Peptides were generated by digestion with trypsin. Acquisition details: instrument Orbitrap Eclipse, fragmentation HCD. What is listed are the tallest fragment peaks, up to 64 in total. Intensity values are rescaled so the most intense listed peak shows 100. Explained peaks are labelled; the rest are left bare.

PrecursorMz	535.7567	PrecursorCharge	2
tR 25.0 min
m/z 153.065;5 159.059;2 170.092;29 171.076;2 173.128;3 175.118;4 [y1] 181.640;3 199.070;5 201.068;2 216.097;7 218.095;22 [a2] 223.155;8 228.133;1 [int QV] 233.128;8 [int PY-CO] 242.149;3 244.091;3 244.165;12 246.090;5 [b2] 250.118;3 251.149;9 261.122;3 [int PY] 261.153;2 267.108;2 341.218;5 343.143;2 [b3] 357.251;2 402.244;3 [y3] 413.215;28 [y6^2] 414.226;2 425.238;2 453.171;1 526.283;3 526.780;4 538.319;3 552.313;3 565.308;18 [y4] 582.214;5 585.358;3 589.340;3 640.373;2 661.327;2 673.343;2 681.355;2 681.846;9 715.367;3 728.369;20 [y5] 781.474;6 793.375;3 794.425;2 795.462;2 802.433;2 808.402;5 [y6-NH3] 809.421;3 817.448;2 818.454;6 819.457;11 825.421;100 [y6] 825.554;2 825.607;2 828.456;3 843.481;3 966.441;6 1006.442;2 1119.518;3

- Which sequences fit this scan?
  NMPYYQVR
Reliability: firm, 98%

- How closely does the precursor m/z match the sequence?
  The calculated m/z is 535.7580, so the error is -2.5 ppm.

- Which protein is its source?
  Alpha-1,2-mannosyltransferase MNN5 (MNN5, P46982), residues 402 to 409.